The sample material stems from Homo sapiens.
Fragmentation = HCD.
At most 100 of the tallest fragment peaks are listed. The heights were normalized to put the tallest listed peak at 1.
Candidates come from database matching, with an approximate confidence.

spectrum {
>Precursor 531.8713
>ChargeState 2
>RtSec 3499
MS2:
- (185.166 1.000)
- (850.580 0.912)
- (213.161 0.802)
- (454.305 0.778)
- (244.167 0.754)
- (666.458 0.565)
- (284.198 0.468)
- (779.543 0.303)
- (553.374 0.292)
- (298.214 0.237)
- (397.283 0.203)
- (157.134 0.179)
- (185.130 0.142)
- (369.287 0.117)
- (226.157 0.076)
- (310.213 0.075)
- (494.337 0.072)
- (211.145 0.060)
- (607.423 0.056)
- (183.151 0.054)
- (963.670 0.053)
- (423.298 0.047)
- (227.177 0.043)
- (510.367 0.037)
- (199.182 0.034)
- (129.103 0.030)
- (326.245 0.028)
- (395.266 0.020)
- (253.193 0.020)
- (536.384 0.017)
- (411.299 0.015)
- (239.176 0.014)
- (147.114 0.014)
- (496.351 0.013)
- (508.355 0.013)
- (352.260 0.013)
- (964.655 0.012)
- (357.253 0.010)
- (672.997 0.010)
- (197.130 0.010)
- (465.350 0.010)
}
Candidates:
- VLAIIVPIPK (99%)
Mods: none | Elemental formula: C53H95N11O11 | Theoretical neutral mass: 1061.7213 Da | Mass error: +6.4 ppm | Bonds covered: 9 of 9 | From protein: Protein MANBAL (MANBAL, Q9NQG1) | Location: 37-46 | Taxon: Homo sapiens | Neutral mass: 1061.728 Da | Order not shown by the fragments: none
Labelled peaks:
129.103 y1-H2O
147.114 y1
157.134 internal LA-CO
183.151 internal PI-CO
185.130 internal LA
185.166 a2
197.130 internal VP
199.182 internal II-CO
211.145 internal PI
213.161 b2
226.157 y2-H2O
227.177 internal II
244.167 y2
284.198 b3
298.214 internal LAI
310.213 internal IVP
326.245 internal IIV
357.253 y3
369.287 a4
397.283 b4
411.299 internal LAII
423.298 internal IIVP
454.305 y4
510.367 b5
553.374 y5
666.458 y6
779.543 y7
850.580 y8
963.670 y9